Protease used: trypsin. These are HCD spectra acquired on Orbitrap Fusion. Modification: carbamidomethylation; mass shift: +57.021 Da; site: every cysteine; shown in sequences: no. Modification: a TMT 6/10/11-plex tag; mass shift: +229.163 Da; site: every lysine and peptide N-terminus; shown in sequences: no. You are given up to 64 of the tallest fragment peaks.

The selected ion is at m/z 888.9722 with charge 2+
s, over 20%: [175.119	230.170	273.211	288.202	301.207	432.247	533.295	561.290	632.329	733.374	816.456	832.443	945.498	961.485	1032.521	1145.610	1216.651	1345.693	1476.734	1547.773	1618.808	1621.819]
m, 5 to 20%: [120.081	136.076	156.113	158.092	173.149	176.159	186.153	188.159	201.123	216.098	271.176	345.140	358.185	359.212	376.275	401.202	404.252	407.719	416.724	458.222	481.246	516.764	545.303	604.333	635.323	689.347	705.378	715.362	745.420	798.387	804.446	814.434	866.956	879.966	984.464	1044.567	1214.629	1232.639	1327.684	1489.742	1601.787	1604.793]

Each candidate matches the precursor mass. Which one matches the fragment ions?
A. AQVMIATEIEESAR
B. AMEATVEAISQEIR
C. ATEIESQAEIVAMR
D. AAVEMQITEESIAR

The answer is AMEATVEAISQEIR, option B. The matched b and y ions number 3 for A, 21 for B, 3 for C and 3 for D.

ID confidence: very high, 99%
Fragment assignments: 158.092 (y1-NH3) | 175.119 (y1) | 201.123 (int(TV)) | 216.098 (int(SQ)) | 230.170 (cleaved tag) | 271.176 (y2-NH3) | 273.211 (a1) | 288.202 (y2) | 301.207 (b1) | 345.140 (int(SQE)) | 401.202 (int(EATV)) | 404.252 (a2) | 432.247 (b2) | 458.222 (int(ISQE)) | 533.295 (a3) | 545.303 (y4) | 561.290 (b3) | 604.333 (a4) | 632.329 (b4) | 705.378 (a5) | 715.362 (b5-H2O) | 733.374 (b5) | 745.420 (y6) | 804.446 (a6) | 814.434 (b6-H2O) | 816.456 (y7) | 832.443 (b6) | 879.966 (precursor-H2O²⁺) | 945.498 (y8) | 961.485 (b7) | 1032.521 (b8) | 1044.567 (y9) | 1145.610 (b9) | 1214.629 (b10-H2O) | 1216.651 (y11) | 1232.639 (b10) | 1327.684 (y12-H2O) | 1345.693 (y12) | 1476.734 (y13) | 1489.742 (b12)